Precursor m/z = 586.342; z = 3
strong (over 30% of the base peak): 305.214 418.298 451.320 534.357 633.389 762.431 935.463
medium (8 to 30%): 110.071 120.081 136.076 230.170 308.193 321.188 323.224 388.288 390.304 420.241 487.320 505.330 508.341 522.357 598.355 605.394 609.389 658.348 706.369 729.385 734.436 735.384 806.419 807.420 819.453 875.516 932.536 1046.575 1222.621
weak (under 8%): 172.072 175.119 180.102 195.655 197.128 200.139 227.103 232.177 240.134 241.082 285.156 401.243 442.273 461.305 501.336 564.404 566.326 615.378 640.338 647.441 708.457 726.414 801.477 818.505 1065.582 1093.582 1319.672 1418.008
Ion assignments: [(451.320, "y1"), (598.355, "y2"), (418.298, "b1"), (505.330, "b2"), (633.389, "b3"), (762.431, "b4"), (875.516, "b5"), (932.536, "b6"), (1046.575, "b7"), (534.357, "y2-CH4SO"), (647.441, "y3-CH4SO"), (818.505, "y5-CH4SO"), (487.320, "b2-H2O"), (615.378, "b3-H2O"), (390.304, "a1"), (605.394, "a3"), (734.436, "a4"), (172.072, "int GN"), (285.156, "int IGN"), (305.214, "cleaved tag")]
Likeliest peptide: [+304.2071]-ISQEIGNLM[+15.9949]K[+304.2071]
Confidence: 99%
Elemental formula: C64[13C]14H135N15[15N]4O23S; Theoretical neutral mass: 1756.0050 Da; Share of listed intensity explained: 56%; Bonds covered: 9 of 9; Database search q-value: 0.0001; Protein: Prolyl 3-hydroxylase 1 (P3h1, Q3V1T4); Position in protein: 420-429; Stretches of unproven order: none

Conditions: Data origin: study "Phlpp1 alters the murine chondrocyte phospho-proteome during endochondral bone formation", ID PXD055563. The sample is from Mus musculus. Cell lysis in SDS/TEAB, S-trap trypsin digestion, TMTpro labelling, basic pH fractionation into 12 concatenated fractions; part analysed as total proteome, rest Fe-NTA phosphopeptide enriched; nanoLC C18 120 min gradient, Orbitrap Eclipse DDA. Sample conditions: material: chondrocytes; extract: total protein (unenriched); fraction: 08. Proteins were subjected to digestion with trypsin.